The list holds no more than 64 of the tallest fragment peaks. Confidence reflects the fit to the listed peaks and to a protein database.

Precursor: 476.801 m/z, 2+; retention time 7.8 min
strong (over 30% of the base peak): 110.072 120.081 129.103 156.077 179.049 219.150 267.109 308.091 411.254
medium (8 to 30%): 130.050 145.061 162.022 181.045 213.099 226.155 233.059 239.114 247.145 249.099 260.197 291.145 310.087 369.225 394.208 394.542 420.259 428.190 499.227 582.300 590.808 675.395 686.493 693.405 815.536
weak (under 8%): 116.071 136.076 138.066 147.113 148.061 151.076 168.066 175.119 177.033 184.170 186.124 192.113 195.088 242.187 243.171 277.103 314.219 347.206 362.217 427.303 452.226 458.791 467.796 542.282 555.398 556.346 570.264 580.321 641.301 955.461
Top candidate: HEGKKIKL
Reliability: 99%
Calculated monoisotopic mass: 951.5866 Da | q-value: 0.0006 | Organism: Mus musculus
Explained peaks: {"110.072": "Imm-H", "239.114": "a2+", "242.187": "y2-H2O+", "243.171": "y2-NH3+", "249.099": "b2-H2O+", "260.197": "y2+", "267.109": "b2+", "314.219": "internal GKK", "347.206": "b6++", "411.254": "b7++", "427.303": "internal GKKI", "452.226": "b4+", "467.796": "p-H2O++", "580.321": "b5+", "675.395": "b6-H2O+", "686.493": "y6+", "693.405": "b6+", "815.536": "y7+"}

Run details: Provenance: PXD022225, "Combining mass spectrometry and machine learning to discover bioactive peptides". Taxonomy: Mus musculus. Heat-stabilized tissue extracted with 0.5% acetic acid or 6 M urea, 10 kDa MWCO filtration, C8 StageTips, no reduction/alkylation; nano-LC C18 160 min gradient on Q Exactive/QE HF, top6 HCD DDA. Sample preparation did not include digestion with a protease. Fragmentation method: HCD.